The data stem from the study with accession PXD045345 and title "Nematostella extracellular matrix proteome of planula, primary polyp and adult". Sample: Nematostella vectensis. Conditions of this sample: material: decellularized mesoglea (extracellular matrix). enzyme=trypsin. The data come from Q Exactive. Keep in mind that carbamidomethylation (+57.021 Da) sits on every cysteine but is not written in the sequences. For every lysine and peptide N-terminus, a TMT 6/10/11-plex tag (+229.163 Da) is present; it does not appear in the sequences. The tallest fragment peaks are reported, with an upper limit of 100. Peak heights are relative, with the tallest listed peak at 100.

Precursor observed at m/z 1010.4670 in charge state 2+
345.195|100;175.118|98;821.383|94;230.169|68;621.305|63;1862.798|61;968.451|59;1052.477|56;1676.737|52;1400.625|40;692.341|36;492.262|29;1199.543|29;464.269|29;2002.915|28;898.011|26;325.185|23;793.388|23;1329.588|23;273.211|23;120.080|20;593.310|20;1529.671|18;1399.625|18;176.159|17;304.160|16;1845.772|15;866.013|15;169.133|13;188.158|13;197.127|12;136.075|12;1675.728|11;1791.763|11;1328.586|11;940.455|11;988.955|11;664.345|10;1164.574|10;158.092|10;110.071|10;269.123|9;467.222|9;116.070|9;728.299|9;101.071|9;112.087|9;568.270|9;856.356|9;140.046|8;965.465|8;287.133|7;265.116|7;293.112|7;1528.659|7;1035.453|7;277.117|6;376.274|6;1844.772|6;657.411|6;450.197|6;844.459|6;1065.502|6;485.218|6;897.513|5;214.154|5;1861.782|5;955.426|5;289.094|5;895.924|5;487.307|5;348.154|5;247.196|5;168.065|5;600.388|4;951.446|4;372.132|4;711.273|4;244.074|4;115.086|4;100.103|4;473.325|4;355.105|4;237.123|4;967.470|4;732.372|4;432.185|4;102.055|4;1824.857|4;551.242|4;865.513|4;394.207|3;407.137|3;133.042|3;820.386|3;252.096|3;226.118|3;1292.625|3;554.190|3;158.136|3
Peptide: DFQ[Deamidated]AEFPVQCTYER
Estimated confidence: high
Molecular formula: C87[13C]4H131N20[15N]O29S | Calculated mass: 2018.9247 Da | Error: -2.6 ppm | Intensity explained: 66% | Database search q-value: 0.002 | From protein: ZP domain-containing protein (NEMVEDRAFT_v1g204835, A7S0C8) | Measured neutral mass: 2018.919 Da
Fragment annotation: 175.118 [y1 +R], 304.160 [y2 +E], 467.222 [y3 +Y], 568.270 [y4 +T], 728.299 [y5 +C], 856.356 [y6 +Q], 955.426 [y7 +V], 1052.477 [y8 +P], 1199.543 [y9 +F], 1328.586 [y10 +E], 1399.625 [y11 +A], 1528.659 [y12 +Q[Deamidated]], 1675.728 [y13 +F], 345.195 [b1 +D], 492.262 [b2 +F], 621.305 [b3 +Q[Deamidated]], 692.341 [b4 +A], 821.383 [b5 +E], 968.451 [b6 +F], 1065.502 [b7 +P], 1164.574 [b8 +V], 1292.625 [b9 +Q], 158.092 [y1-NH3], 287.133 [y2-NH3], 450.197 [y3-NH3], 551.242 [y4-NH3], 711.273 [y5-NH3], 1035.453 [y8-NH3], 464.269 [a2], 593.310 [a3], 664.345 [a4], 793.388 [a5], 940.455 [a6], 169.133 [int. PV-CO], 197.127 [int. PV], 237.123 [int. TY-CO], 265.116 [int. TY], 277.117 [int. FQ[Deamidated]], 289.094 [int. QC], 293.112 [int. YE], 325.185 [int. PVQ], 348.154 [int. FQ[Deamidated]A], 485.218 [int. PVQC], 554.190 [int. CTYE], 101.071 [immonium Q], 102.055 [immonium E], 112.087 [immonium R-NH3], 120.080 [immonium F], 133.042 [immonium C(cam)], 136.075 [immonium Y], 230.169 [whole tag]